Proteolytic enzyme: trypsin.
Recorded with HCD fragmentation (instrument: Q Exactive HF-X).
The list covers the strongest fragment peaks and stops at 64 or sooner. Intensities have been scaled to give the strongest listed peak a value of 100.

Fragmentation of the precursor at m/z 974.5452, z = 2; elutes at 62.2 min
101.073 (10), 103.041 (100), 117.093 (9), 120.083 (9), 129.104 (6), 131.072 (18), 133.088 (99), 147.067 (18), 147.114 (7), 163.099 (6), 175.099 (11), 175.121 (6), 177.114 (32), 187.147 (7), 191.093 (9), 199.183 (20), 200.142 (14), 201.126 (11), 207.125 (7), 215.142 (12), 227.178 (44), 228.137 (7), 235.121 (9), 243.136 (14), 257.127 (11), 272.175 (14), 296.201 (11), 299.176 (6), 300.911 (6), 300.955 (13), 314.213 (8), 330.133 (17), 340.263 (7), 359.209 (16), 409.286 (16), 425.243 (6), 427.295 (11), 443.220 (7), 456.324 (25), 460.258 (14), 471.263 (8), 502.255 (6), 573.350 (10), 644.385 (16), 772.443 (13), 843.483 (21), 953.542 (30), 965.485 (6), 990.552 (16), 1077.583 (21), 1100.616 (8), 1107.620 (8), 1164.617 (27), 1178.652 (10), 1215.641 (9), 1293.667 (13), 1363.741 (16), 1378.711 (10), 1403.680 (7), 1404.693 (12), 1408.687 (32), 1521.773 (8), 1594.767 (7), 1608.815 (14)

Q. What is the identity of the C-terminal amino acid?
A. The residue is arginine (R).

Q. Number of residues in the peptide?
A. Residues: 18.

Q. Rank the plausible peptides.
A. LLLSLDESSFAQALTSPR
Certainty: 90%

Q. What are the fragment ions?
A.
- 175.121: y1 +R
- 272.175: y2 +P
- 359.209: y3 +S
- 460.258: y4 +T
- 573.350: y5 +L
- 644.385: y6 +A
- 772.443: y7 +Q
- 843.483: y8 +A
- 990.552: y9 +F
- 1077.583: y10 +S
- 1164.617: y11 +S
- 1293.667: y12 +E
- 1408.687: y13 +D
- 1521.773: y14 +L
- 1608.815: y15 +S
- 227.178: b2 +LL
- 340.263: b3 +L
- 427.295: b4 +S
- 409.286: b4-18
- 199.183: a2
- 296.201: internal LLS-18
- 314.213: internal LLS
- 101.073: imm Q
- 120.083: imm F
Likely also present: ELLSEYDFPGDDIPVLK (2+, m/z 975.49): y1 147.114, b2 243.136, y4 456.324, y9 953.542, y10 1100.616, y11 1215.641, y12 1378.711